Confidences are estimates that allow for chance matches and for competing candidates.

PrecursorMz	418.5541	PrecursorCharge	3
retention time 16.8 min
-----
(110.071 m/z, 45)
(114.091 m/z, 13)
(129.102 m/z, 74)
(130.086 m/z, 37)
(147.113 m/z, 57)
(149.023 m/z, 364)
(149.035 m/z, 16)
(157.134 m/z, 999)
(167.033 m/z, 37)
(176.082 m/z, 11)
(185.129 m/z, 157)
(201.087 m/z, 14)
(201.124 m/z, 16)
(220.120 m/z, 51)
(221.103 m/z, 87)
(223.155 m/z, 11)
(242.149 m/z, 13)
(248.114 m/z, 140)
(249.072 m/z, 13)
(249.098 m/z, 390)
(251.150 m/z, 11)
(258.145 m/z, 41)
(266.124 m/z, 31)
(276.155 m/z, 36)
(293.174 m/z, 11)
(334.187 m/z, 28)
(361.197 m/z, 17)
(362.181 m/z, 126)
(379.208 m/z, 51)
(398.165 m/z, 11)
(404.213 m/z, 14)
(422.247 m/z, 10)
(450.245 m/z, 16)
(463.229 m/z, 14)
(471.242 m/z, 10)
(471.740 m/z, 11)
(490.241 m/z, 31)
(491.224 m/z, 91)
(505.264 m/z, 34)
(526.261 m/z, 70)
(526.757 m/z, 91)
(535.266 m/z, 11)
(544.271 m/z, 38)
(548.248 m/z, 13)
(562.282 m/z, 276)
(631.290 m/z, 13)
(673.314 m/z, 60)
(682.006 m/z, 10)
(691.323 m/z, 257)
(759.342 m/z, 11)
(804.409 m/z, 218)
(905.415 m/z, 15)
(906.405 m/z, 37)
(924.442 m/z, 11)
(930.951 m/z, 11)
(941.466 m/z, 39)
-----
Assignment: AIQHIEGTQEK
P(correct): 0.99
Modified residues: none; Elemental formula: C53H88N16O19; Calculated monoisotopic mass: 1252.6412 Da; Precursor error: -0.6 ppm; Intensity explained: 63%; Protein's organism: Homo sapiens; Neutral mass: 1252.640 Da; Residues whose order the peaks leave open: A1-I2
Peak assignments:
* 157.134 = a2
* 562.282 = y5
* 691.323 = y6
* 804.409 = y7
* 185.129 = b2
* 526.757 = y9-NH3++
* 129.102 = y1-H2O
* 526.261 = y9-H2O++
* 673.314 = y6-H2O
* 147.113 = y1
* 379.208 = internal IQH
* 110.071 = immonium H
* 258.145 = y2-H2O
* 941.466 = y8
* 544.271 = y5-H2O
* 130.086 = y1-NH3
* 276.155 = y2
* 505.264 = y4
* 266.124 = internal QH
* 450.245 = b4
* 404.213 = y3
* 242.149 = internal IQ
* 223.155 = internal HI-CO
* 535.266 = y9++
* 251.150 = internal HI
* 924.442 = y8-NH3
* 471.740 = y8++ iso1
* 471.242 = y8++

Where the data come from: Taxonomy: Homo sapiens. Ion dissociation was performed by HCD.